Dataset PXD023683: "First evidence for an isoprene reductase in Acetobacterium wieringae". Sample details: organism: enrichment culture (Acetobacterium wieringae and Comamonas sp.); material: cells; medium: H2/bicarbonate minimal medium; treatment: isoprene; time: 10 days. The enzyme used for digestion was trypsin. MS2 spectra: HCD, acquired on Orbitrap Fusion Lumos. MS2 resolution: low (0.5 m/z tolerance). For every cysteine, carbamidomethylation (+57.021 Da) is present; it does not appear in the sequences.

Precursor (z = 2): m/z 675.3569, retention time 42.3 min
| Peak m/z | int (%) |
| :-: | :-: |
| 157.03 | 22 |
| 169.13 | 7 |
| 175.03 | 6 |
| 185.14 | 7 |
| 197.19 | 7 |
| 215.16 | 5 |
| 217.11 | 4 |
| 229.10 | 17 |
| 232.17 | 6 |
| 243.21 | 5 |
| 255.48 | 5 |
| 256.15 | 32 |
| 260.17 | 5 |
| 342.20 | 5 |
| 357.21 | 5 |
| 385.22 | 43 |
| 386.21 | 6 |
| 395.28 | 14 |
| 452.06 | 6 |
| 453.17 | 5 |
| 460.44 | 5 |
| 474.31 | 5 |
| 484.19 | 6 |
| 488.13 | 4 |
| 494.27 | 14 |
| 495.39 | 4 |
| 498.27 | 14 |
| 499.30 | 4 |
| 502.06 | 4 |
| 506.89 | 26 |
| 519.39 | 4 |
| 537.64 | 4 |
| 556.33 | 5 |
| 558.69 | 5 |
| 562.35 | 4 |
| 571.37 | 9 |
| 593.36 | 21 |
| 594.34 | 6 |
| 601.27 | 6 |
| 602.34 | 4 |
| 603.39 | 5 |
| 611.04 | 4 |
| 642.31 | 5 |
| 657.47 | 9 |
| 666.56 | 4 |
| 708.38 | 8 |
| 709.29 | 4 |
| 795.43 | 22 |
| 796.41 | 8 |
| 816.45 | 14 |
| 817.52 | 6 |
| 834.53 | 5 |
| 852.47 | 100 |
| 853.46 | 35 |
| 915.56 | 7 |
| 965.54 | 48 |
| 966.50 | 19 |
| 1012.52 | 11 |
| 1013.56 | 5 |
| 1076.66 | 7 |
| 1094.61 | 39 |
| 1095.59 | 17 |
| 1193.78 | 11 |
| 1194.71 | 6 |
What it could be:
1. [Carbamyl]-LVELGSDVVYGR	high
Chemical formula: C59H96N16O20
Error: +0.4 ppm
Matched intensity: 70%
Backbone bonds with an ion: 11 of 11
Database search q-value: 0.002
Fragment ions: 157.03 b1+, 175.03 y1+, 215.16 y2-NH3+, 232.17 y2+, 256.15 b2+, 357.21 a3+, 385.22 b3+, 386.21 b3+ M+1, 395.28 y3+, 494.27 y4+, 495.39 y4+ M+1, 498.27 b4+, 499.30 b4+ M+1, 593.36 y5+, 594.34 y5+ M+1, 642.31 b6+, 666.56 parent-H2O++, 708.38 y6+, 709.29 y6+ M+1, 795.43 y7+, 796.41 y7+ M+1, 834.53 y8-H2O+, 852.47 y8+, 853.46 y8+ M+1, 965.54 y9+, 966.50 y9+ M+1, 1094.61 y10+, 1095.59 y10+ M+1, 1193.78 y11+, 1194.71 y11+ M+1